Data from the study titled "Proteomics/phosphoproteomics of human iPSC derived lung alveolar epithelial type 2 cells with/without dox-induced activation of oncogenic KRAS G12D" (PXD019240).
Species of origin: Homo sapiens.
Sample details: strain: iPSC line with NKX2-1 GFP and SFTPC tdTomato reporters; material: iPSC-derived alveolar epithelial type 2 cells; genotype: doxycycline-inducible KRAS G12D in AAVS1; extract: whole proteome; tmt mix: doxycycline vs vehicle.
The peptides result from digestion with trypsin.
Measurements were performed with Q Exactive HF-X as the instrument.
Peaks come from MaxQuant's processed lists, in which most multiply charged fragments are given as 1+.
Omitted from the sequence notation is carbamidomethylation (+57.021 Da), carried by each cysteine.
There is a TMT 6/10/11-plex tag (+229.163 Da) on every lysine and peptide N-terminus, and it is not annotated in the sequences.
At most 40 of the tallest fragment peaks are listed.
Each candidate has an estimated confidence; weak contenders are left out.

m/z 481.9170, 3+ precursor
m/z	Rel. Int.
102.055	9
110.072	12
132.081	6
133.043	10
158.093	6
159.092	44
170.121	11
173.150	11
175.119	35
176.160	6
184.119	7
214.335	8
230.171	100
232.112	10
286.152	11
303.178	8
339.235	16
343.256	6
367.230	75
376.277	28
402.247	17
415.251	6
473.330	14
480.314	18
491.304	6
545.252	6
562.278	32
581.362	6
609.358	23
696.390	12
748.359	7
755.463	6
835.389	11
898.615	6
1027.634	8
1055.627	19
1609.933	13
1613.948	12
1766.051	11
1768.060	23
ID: HLESWCVQR, probability 0.99
Modifications: only the fixed ones
Chemical formula: C60[13C]4H99N18[15N]O17S
Precursor mass error: +0.0 ppm
Explained intensity: 69%
Protein: NADH dehydrogenase [ubiquinone] 1 beta subcomplex subunit 9 (NDUFB9, Q9Y6M9)
Residues: 26-34
Residues the ladder does not order: none
Matched peaks: 175.119 is y1, 303.178 is y2, 402.247 is y3, 562.278 is y4, 748.359 is y5, 835.389 is y6, 367.230 is b1, 184.119 is b1++, 480.314 is b2, 609.358 is b3, 696.390 is b4, 158.093 is y1-NH3, 286.152 is y2-NH3, 545.252 is y4-NH3, 339.235 is a1, 581.362 is a3, 102.055 is imm(E), 110.072 is imm(H), 133.043 is imm(C(cam)), 159.092 is imm(W), 230.171 is cleaved tag